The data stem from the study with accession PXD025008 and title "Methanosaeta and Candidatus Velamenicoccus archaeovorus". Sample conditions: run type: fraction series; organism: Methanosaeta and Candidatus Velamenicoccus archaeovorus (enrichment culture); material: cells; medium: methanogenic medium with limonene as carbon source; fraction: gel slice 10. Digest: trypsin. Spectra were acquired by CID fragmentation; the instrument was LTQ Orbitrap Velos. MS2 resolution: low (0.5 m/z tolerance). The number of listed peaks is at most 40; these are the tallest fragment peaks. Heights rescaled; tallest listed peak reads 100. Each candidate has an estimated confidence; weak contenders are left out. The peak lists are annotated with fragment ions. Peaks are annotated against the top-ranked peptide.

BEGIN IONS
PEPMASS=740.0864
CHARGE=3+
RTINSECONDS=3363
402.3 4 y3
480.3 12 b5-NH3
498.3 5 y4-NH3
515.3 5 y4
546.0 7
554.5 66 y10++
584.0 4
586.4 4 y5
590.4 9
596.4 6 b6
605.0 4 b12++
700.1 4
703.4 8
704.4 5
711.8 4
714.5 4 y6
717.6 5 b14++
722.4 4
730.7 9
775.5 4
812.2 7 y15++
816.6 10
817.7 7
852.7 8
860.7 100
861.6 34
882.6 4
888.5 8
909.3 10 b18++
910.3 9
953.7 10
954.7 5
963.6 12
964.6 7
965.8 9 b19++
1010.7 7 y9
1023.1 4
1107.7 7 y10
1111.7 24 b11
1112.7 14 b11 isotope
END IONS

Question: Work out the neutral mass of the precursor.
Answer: The value is 2217.237 Da, the product of (m/z − 1.00728) and 3.

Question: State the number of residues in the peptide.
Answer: 21 residues.

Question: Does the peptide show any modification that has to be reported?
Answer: No.

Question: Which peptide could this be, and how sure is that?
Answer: KLLAAVSLGEEPPQAQAILNR
Match confidence: almost certain, 99%

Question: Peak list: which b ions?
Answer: b6, b11, b12, b14, b18 and b19.

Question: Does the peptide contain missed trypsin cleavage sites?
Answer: 1 altogether: after K1.